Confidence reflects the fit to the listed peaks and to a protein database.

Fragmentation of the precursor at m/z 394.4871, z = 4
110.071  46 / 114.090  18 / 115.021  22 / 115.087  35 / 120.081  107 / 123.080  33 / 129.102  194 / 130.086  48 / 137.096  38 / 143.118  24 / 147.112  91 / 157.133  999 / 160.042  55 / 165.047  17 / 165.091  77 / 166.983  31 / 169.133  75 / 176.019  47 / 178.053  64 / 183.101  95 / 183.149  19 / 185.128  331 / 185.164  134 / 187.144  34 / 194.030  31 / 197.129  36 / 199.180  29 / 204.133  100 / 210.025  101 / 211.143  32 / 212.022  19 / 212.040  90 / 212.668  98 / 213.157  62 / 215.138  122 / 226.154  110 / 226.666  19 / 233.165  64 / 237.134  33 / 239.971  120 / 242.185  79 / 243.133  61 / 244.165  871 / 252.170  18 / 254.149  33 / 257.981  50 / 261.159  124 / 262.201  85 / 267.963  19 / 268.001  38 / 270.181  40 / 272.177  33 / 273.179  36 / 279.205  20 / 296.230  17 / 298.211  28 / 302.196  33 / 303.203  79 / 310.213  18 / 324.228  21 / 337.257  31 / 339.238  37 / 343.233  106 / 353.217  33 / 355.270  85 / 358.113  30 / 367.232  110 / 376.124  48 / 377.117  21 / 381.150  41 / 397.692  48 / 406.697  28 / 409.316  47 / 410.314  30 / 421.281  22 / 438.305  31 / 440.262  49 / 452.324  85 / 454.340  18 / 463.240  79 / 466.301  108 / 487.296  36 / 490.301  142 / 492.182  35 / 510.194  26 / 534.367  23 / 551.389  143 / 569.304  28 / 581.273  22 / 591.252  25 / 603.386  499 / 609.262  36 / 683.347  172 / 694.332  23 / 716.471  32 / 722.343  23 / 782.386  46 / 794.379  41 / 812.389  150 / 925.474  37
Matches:
1) LKIPVVLENEHVGK, 0.99
Mods: none
Explained intensity: 22%
Stretches of unproven order: L1-K2
Fragment assignments: 110.071: immonium H | 129.102: y1-H2O | 130.086: y1-NH3 | 147.112: y1 | 169.133: b3-H2O 2+ | 204.133: y2 | 226.666: b4 2+ | 242.185: b2 | 303.203: y3 | 337.257: b3-H2O | 355.270: b3 | 397.692: y7-H2O 2+ | 406.697: y7 2+ | 440.262: y4 | 452.324: b4 | 463.240: y8 2+ | 534.367: b5-NH3 | 551.389: b5 | 569.304: y5 | 683.347: y6 | 794.379: y7-H2O | 812.389: y7 | 925.474: y8

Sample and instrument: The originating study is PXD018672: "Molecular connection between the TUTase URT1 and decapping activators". Organism: Arabidopsis thaliana. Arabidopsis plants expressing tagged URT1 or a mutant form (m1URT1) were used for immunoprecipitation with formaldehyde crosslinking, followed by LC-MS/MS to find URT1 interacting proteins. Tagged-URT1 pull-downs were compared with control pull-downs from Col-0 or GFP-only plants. Protease for the digest: trypsin.